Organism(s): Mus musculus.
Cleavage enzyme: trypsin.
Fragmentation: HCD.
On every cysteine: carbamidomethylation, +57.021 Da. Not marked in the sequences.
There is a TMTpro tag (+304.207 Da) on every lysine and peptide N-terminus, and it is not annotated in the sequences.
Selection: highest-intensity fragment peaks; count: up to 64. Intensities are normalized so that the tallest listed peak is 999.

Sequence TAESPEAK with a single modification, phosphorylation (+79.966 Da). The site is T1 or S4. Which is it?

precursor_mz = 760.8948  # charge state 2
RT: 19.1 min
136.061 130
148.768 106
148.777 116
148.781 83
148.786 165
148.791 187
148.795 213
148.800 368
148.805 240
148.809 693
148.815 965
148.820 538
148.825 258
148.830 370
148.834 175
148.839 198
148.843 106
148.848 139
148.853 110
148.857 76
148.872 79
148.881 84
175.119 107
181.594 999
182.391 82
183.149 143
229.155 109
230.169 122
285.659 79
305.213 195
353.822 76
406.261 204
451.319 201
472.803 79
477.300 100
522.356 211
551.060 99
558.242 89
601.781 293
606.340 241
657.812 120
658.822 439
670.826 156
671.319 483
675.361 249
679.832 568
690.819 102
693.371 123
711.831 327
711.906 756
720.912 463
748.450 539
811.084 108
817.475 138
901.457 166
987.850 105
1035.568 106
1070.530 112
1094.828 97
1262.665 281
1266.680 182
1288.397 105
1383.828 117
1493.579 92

The answer is S4, corresponding to TAES[Phospho]PEAK. Take b1 at 406.261, b2 at 477.300 and b3 at 606.340: this evidence fits S4 and not T1.

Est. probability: 0.99
Marked peaks: 305.213: tag ion, 406.261: b1, 451.319: y1, 477.300: b2, 522.356: y2, 606.340: b3, 675.361: b4-H3PO4, 711.906: precursor-H3PO4++, 748.450: y4, 817.475: y5-H3PO4, 901.457: b6-H3PO4